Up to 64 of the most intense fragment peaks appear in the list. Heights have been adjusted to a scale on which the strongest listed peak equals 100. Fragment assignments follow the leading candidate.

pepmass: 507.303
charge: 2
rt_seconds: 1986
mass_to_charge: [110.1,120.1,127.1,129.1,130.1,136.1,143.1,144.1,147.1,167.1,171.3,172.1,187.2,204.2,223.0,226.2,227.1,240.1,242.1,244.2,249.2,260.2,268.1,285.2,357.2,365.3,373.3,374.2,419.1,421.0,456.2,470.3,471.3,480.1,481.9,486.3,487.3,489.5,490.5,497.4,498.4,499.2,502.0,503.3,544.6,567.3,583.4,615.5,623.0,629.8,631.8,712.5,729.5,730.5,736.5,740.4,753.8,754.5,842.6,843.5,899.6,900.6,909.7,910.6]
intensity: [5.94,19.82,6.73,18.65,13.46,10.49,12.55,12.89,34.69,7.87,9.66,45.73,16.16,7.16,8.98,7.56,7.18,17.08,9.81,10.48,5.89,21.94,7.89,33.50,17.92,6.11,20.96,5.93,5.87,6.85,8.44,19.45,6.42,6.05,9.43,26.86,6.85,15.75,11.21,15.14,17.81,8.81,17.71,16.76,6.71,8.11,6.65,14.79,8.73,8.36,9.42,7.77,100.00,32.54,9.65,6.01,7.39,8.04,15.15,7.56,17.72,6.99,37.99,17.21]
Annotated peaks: 129.1 (y1-H2O) | 144.1 (a2) | 147.1 (y1) | 172.1 (b2) | 242.1 (y2-H2O) | 260.2 (y2) | 268.1 (b3-NH3) | 285.2 (b3) | 365.3 (y6++) | 373.3 (y3) | 374.2 (y3 isotope) | 486.3 (y4) | 487.3 (y4 isotope) | 498.4 (precursor-H2O++) | 615.5 (y5) | 712.5 (y6-NH3) | 729.5 (y6) | 730.5 (y6 isotope) | 736.5 (b7-H2O) | 754.5 (b7) | 842.6 (y7) | 843.5 (y7 isotope) | 899.6 (y8) | 900.6 (y8 isotope)
Proposed sequence: NGINEILLK, secure
Mods: none
Calculated monoisotopic mass: 1012.5917 Da
Explained intensity: 52%
Backbone bonds with an ion: 8 of 8
Protein match: Extracellular solute-binding protein family 1 (Ccel_3246, B8I0X9)
Residues: 115-123
Protein's organism: Ruminiclostridium cellulolyticum

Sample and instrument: Conditions of this sample: organism: Ruminiclostridium cellulolyticum + Desulfovibrio vulgaris + Methanospirillum hungatei + Methanosaeta concilii; strain: H10 + Hildenborough + JF-1 + GP6; material: cells (quad-culture cell pellet); medium: modified VM medium with 10 g/L cellulose. The protease here was trypsin. The spectra come from LTQ Orbitrap Elite, and fragmentation was by HCD. Fragment tolerance: 0.5 m/z.